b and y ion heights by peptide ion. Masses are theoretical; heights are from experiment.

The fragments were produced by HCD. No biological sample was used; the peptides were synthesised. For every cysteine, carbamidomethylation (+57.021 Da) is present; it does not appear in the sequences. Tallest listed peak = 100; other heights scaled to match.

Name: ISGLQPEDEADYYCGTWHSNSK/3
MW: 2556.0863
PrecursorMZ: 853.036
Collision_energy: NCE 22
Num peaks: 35
147.113 1 y1
201.123 6 b2
234.145 1 y2
258.145 11 b3
348.188 1 y3
371.229 11 b4
435.220 2 y4
458.717 1 y8(2+)
499.287 28 b5
538.733 1 y9(2+)
572.279 2 y5
596.340 1 b6
620.264 1 y10(2+)
701.796 1 y11(2+)
725.383 1 b7
758.358 1 y6
759.309 1 y12(2+)
794.828 2 y13(2+)
840.410 1 b8
859.349 2 y14(2+)
916.427 2 y8
916.863 2 y15(2+)
981.384 2 y16(2+)
1029.910 100 y17(2+)
1061.944 1 b18(2+)
1076.458 2 y9
1093.940 10 y18(2+)
1150.482 2 y19(2+)
1155.516 1 b11
1178.992 5 y20(2+)
1222.508 4 y21(2+)
1239.521 1 y10
1318.580 1 b12
1402.584 1 y11
1517.611 1 y12

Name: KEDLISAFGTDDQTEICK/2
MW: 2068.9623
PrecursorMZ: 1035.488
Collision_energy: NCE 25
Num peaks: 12
307.143 50 y2
486.256 23 b4
599.340 64 b5
686.372 27 b6
757.409 50 b7
893.403 24 y7
904.477 38 b8
1166.499 77 y10
1313.568 82 y11
1471.637 100 y13
1650.749 33 b15
1763.833 31 b16

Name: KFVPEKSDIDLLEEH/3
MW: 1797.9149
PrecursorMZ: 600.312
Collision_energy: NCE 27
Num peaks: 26
156.077 40 y1
276.171 10 b2
285.119 14 y2
375.239 30 b3
408.734 2 b7(2+)
414.162 12 y3
466.248 9 b8(2+)
522.790 3 b9(2+)
527.246 14 y4
580.303 7 b10(2+)
599.801 14 y10(2+)
601.334 6 b5
636.845 4 b11(2+)
640.330 15 y5
712.849 100 y12(2+)
729.429 4 b6
755.357 23 y6
757.909 4 b13(2+)
762.383 34 y13(2+)
822.430 4 b14(2+)
835.917 22 y14(2+)
868.441 8 y7
931.488 3 b8
983.468 6 y8
1070.500 12 y9
1198.595 2 y10